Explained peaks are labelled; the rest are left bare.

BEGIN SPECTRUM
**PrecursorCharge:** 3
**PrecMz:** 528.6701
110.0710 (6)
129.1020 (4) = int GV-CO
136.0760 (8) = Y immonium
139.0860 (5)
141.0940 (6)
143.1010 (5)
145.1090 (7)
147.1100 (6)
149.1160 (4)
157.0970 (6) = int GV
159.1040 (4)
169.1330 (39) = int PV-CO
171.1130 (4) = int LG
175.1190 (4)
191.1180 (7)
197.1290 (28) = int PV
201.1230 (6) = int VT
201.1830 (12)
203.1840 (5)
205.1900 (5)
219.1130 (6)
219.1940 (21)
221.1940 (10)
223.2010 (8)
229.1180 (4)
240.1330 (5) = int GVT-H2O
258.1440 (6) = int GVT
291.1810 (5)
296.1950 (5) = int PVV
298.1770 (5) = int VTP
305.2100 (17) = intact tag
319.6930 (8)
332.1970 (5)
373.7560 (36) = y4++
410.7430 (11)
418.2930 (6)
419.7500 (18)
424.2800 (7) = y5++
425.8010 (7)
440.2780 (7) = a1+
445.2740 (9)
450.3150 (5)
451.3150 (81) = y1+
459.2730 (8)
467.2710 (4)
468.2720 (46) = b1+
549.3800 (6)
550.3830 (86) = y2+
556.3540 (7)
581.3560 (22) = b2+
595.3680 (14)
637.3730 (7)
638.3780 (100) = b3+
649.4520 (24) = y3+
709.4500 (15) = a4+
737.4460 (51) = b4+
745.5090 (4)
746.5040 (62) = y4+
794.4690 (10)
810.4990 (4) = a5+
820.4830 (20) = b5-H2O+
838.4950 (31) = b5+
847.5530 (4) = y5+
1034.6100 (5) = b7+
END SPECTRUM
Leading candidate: [iTRAQ8plex]-YLGVTPVVK[iTRAQ8plex]
Estimated probability: 99%
Calculated mass: 1582.9908 Da
Error: -1.5 ppm
Explained intensity: 74%
Bond coverage: 8 of 8
Organism: Phaeodactylum tricornutum
Neutral mass: 1582.988 Da
Residues the ladder does not order: none

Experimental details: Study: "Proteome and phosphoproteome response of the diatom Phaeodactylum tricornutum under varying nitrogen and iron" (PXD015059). The sample was taken from Phaeodactylum tricornutum. Experimental condition: material: cells. Digest: trypsin. Mass spectrometer used: LTQ Orbitrap Velos.